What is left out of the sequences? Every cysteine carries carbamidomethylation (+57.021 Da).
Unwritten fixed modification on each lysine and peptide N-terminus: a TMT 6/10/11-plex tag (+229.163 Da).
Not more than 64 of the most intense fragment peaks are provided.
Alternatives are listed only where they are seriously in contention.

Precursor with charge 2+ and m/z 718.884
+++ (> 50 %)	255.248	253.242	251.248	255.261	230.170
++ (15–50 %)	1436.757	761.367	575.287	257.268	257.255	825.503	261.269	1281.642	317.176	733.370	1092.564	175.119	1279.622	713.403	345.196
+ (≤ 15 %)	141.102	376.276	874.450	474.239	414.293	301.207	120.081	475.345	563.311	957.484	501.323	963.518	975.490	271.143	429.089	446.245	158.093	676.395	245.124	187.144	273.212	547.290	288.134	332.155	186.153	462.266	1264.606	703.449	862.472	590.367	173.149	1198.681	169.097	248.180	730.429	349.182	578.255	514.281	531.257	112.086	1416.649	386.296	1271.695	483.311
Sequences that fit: {"DETWITISSR": "almost certain, 99%"}
Matched intensity: 35%
Neutral mass: 1435.753 Da
Order not fixed by the main ion series: none
What each peak is:
230.17 → tag ion
1436.76 → precursor
761.37 → b4
575.29 → b3
733.37 → a4
1092.56 → y9
175.12 → y1
345.20 → b1
874.45 → b5
474.24 → b2
563.31 → y5
957.48 → b6-H2O
963.52 → y8
975.49 → b6
446.25 → a2
158.09 → y1-NH3
676.40 → y6
245.12 → y2-NH3
547.29 → a3
332.16 → y3-NH3
462.27 → y4
862.47 → y7
349.18 → y3
112.09 → immonium R-NH3

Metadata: Derived from Cyprinodon variegatus. Sample conditions: run type: fraction series; material: liver; sex: male; TMT mix: 5 ethinyl estradiol 100 ng/L pools and 5 solvent control (DMSO) pools; time: 7 days exposure. The sample was digested using trypsin. Mass spectrometer: LTQ Orbitrap Elite.